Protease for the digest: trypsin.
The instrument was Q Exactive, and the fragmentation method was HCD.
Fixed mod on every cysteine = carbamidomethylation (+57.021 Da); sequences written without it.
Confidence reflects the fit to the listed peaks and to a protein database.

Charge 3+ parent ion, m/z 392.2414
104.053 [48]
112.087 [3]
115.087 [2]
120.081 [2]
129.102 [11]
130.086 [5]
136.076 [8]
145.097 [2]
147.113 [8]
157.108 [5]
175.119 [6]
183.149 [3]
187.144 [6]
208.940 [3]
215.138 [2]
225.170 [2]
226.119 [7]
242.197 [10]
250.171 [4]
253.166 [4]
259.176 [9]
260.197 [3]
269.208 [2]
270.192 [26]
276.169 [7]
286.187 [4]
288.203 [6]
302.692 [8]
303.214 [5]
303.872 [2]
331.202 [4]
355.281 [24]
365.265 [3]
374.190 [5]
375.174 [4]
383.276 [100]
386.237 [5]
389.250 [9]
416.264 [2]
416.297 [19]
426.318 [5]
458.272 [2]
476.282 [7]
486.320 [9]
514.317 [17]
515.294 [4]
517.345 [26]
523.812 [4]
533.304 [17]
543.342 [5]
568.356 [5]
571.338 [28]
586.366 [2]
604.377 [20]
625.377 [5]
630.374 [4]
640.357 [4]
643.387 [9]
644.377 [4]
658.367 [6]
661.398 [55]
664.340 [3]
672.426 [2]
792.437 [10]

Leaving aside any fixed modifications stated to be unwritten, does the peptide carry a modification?
Negative.

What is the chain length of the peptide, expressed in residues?
Length: 10 residues.

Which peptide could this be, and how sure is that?
RILMGSTLRK
Estimated probability: 99%

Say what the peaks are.
imm. M 104.053, imm. R-NH3 112.087, y1-H2O 129.102, y1-NH3 130.086, y1 147.113, int(TL-CO) 187.144, int(TL) 215.138, a2 242.197, y4-H2O++ 250.171, b2-NH3 253.166, y4++ 259.176, b2 270.192, y2-NH3 286.187, y5++ 302.692, y2 303.214, y6++ 331.202, a3 355.281, b3-H2O 365.265, b3 383.276, precursor-H2O+++ 386.237, y3 416.297, int(STLR) 458.272, a4 486.320, b4 514.317, y4 517.345, a5 543.342, b5 571.338, y5-H2O 586.366, y5 604.377, a6 630.374, b6-H2O 640.357, y6-H2O 643.387, y6-NH3 644.377, b6 658.367, y6 661.398, y7 792.437

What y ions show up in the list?
y1, y2, y3, y4, y5, y6 and y7.